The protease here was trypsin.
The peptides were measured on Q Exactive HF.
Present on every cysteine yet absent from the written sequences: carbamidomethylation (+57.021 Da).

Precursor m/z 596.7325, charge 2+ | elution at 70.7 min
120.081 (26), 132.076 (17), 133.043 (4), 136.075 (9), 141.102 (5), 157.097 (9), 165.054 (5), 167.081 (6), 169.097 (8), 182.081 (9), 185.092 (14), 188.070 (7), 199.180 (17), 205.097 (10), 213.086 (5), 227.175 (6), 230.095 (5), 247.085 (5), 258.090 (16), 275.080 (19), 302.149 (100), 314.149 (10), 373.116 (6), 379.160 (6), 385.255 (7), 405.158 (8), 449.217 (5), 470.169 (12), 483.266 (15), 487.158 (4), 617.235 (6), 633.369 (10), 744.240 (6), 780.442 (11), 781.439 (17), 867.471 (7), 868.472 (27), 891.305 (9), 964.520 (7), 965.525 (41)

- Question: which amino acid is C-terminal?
  That is tryptophan (W).

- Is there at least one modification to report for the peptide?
  No.

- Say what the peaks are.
  120.081	Imm-F
133.043	Imm-C(cam)
205.097	y1
247.085	a2
275.080	b2
302.149	y2
373.116	CPD internal
405.158	PCF internal
449.217	y3
470.169	CPDP internal
487.158	b4
617.235	PDPCF internal
744.240	b6
891.305	b7

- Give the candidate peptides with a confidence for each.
  * NCPDPCFPW [0.99]

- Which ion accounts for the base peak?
  m/z 302.149 is identified as y2, representing the last 2 residues (PW), charge 1+.